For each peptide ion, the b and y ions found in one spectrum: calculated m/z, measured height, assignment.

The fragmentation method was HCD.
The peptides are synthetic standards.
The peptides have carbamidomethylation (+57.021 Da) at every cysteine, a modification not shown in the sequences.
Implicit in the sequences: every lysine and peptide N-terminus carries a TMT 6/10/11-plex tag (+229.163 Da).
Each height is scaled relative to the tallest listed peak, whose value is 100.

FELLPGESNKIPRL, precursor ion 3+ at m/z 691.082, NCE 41
288.203 / 5 = y2
377.239 / 25 = b1
385.256 / 25 = y3
498.340 / 8 = y4
506.281 / 86 = b2
528.840 / 22 = y7²⁺
619.365 / 100 = b3
670.398 / 63 = y10²⁺
726.940 / 11 = y11²⁺
732.449 / 74 = b4
787.453 / 28 = b10²⁺
843.995 / 8 = b11²⁺
848.004 / 6 = y13²⁺
1015.566 / 8 = b7
1056.673 / 8 = y7
1242.737 / 9 = y9
1339.790 / 38 = y10
1452.874 / 5 = y11

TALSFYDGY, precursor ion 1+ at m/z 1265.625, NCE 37
182.081 / 1 = y1
239.103 / 2 = y2
331.218 / 53 = b1
402.255 / 100 = b2
515.339 / 74 = b3
602.371 / 76 = b4
749.440 / 18 = b5
912.503 / 5 = b6
1027.530 / 16 = b7
1084.551 / 2 = b8

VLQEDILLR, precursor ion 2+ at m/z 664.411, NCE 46
175.119 / 84 = y1
288.203 / 13 = y2
329.239 / 54 = b1
401.287 / 10 = y3
442.323 / 36 = b2
514.371 / 55 = y4
570.381 / 26 = b3
629.398 / 10 = y5
699.424 / 12 = b4
758.441 / 3 = y6
814.451 / 100 = b5
886.499 / 4 = y7
927.535 / 8 = b6
999.583 / 9 = y8
1040.619 / 2 = b7

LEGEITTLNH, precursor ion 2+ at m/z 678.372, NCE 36
156.077 / 100 = y1
270.120 / 41 = y2
343.254 / 14 = b1
383.204 / 6 = y3
472.297 / 18 = b2
484.251 / 5 = y4
529.318 / 8 = b3
585.299 / 3 = y5
658.361 / 74 = b4
771.445 / 44 = b5
872.493 / 26 = b6
973.540 / 28 = b7
1086.624 / 9 = b8
1200.667 / 11 = b9

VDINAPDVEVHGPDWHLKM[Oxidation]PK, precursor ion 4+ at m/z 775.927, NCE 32
376.276 / 14 = y1
444.266 / 14 = b2
473.328 / 29 = y2
561.653 / 14 = y10³⁺
607.340 / 57 = y11³⁺
614.386 / 14 = y6²⁺
640.362 / 14 = y12³⁺
671.393 / 29 = b4
707.426 / 43 = y7²⁺
709.878 / 29 = b11²⁺
716.399 / 29 = y14³⁺
738.388 / 29 = b12²⁺
742.430 / 86 = b5
754.742 / 43 = y15³⁺
813.466 / 43 = y9²⁺
841.976 / 100 = y10²⁺
844.428 / 29 = b14²⁺
910.506 / 43 = y11²⁺
954.509 / 57 = b7
1182.620 / 43 = b9
1281.689 / 29 = b10

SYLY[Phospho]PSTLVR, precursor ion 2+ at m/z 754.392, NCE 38
175.119 / 100 = y1
274.187 / 23 = y2
317.202 / 51 = b1
336.706 / 1 = y6²⁺
387.271 / 19 = y3
480.266 / 44 = b2
488.319 / 13 = y4
575.351 / 6 = y5
593.350 / 59 = b3
672.404 / 40 = y6
836.379 / 74 = b4
915.434 / 12 = y7
1020.464 / 5 = b6
1028.518 / 15 = y8
1121.512 / 1 = b7
1191.581 / 17 = y9
1234.596 / 5 = b8
1333.664 / 14 = b9

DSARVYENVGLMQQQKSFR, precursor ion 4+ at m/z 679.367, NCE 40
175.119 / 100 = y1
322.187 / 19 = y2
330.187 / 64 = b4²⁺
345.197 / 51 = b1
379.722 / 7 = b5²⁺
383.742 / 5 = y4²⁺
409.219 / 23 = y3
432.229 / 30 = b2
447.772 / 8 = y5²⁺
461.253 / 9 = b6²⁺
503.266 / 30 = b3
525.775 / 35 = b7²⁺
575.830 / 6 = y7²⁺
582.796 / 72 = b8²⁺
632.330 / 16 = b9²⁺
641.350 / 13 = y8²⁺
659.367 / 3 = b4
660.841 / 94 = b10²⁺
697.892 / 6 = y9²⁺
717.383 / 40 = b11²⁺
726.403 / 22 = y10²⁺
758.436 / 1 = b5
766.477 / 4 = y4
769.416 / 3 = b16³⁺
775.937 / 8 = y11²⁺
782.903 / 9 = b12²⁺
790.757 / 9 = y18³⁺
798.426 / 2 = b17³⁺
832.959 / 9 = y12²⁺
846.932 / 6 = b13²⁺
847.449 / 13 = b18³⁺
894.536 / 4 = y5
897.480 / 5 = y13²⁺
910.962 / 3 = b14²⁺
979.012 / 4 = y14²⁺
1022.594 / 5 = y6
1050.542 / 3 = b7
1150.653 / 4 = y7
1164.585 / 7 = b8
1263.653 / 2 = b9
1281.693 / 4 = y8
1320.675 / 7 = b10
1394.778 / 2 = y9
1451.799 / 2 = y10

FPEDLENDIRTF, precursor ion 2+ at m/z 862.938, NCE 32
166.086 / 1 = y1
267.134 / 3 = y2
377.239 / 52 = b1
423.235 / 4 = y3
474.291 / 1 = b2
536.319 / 100 = y4
603.334 / 6 = b3
651.346 / 2 = y5
674.823 / 4 = y11²⁺
718.361 / 34 = b4
729.875 / 14 = b10²⁺
765.389 / 9 = y6
780.399 / 5 = b11²⁺
831.445 / 8 = b5
894.432 / 3 = y7
960.488 / 10 = b6
1007.516 / 28 = y8
1074.531 / 4 = b7
1122.543 / 7 = y9
1189.557 / 65 = b8
1251.585 / 3 = y10
1302.641 / 4 = b9
1348.638 / 58 = y11

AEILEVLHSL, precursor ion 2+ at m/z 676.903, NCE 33
110.071 / 100 = imm(H)
219.134 / 4 = y2
301.207 / 3 = b1
356.193 / 55 = y3
430.250 / 7 = b2
469.277 / 8 = y4
543.334 / 11 = b3
567.840 / 44 = b8²⁺
568.345 / 33 = y5
611.356 / 36 = b9²⁺
656.418 / 13 = b4
785.461 / 49 = b5
884.529 / 58 = b6
997.613 / 62 = b7

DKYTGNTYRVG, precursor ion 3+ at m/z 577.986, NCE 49
175.108 / 15 = y2
331.209 / 22 = y3
345.197 / 100 = b1
351.731 / 30 = b2²⁺
433.263 / 18 = b3²⁺
483.787 / 22 = b4²⁺
494.272 / 20 = y4
512.297 / 39 = b5²⁺
569.319 / 68 = b6²⁺
595.320 / 9 = y5
619.843 / 7 = b7²⁺
694.380 / 2 = y10²⁺
701.374 / 4 = b8²⁺
702.455 / 3 = b2
766.384 / 16 = y7
779.425 / 2 = b9²⁺
867.432 / 14 = y8
1030.495 / 8 = y9

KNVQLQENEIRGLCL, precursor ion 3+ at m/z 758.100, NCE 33
292.133 / 13 = y2
294.218 / 7 = b1²⁺
351.239 / 20 = b2²⁺
400.773 / 40 = b3²⁺
464.803 / 100 = b4²⁺
521.345 / 47 = b5²⁺
585.374 / 47 = b6²⁺
587.428 / 7 = b1
618.339 / 13 = y5
649.895 / 33 = b7²⁺
706.917 / 13 = b8²⁺
731.423 / 33 = y6
771.438 / 47 = b9²⁺
800.539 / 7 = b3
827.980 / 7 = b10²⁺
860.466 / 7 = y7
974.509 / 20 = y8
1103.551 / 20 = y9
1231.610 / 20 = y10
1344.694 / 7 = y11

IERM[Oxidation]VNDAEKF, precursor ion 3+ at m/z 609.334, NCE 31
166.086 / 4 = y1
314.703 / 8 = b3²⁺
343.254 / 4 = b1
388.220 / 3 = b4²⁺
472.297 / 12 = b2
494.776 / 5 = b6²⁺
523.344 / 27 = y2
552.289 / 45 = b7²⁺
599.802 / 4 = y8²⁺
652.387 / 23 = y3
723.424 / 100 = y4
742.374 / 4 = y10²⁺
838.451 / 18 = y5
952.494 / 12 = y6
1051.562 / 10 = y7
1103.572 / 3 = b7
1198.598 / 3 = y8

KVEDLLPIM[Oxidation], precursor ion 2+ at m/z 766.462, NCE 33
166.053 / 38 = y1
279.137 / 15 = y2
376.190 / 100 = y3
465.787 / 62 = b4²⁺
489.274 / 5 = y4
522.329 / 47 = b5²⁺
578.871 / 86 = b6²⁺
587.428 / 6 = b1
627.397 / 22 = b7²⁺
683.939 / 11 = b8²⁺
686.497 / 3 = b2
815.539 / 3 = b3
930.566 / 20 = b4
1043.650 / 25 = b5
1156.734 / 41 = b6
1366.871 / 1 = b8

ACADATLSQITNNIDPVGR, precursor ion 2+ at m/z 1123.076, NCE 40
175.119 / 9 = y1
232.140 / 4 = y2
301.207 / 10 = b1
331.209 / 1 = y3
428.262 / 100 = y4
461.238 / 10 = b2
532.275 / 4 = b3
543.289 / 2 = y5
647.302 / 30 = b4
718.339 / 11 = b5
770.416 / 1 = y7
819.387 / 14 = b6
884.458 / 2 = y8
932.471 / 7 = b7
985.506 / 3 = y9
1019.503 / 5 = b8
1098.590 / 2 = y10
1147.562 / 5 = b9
1260.646 / 2 = b10
1313.681 / 3 = y12
1426.765 / 1 = y13
1527.812 / 1 = y14
1598.850 / 4 = y15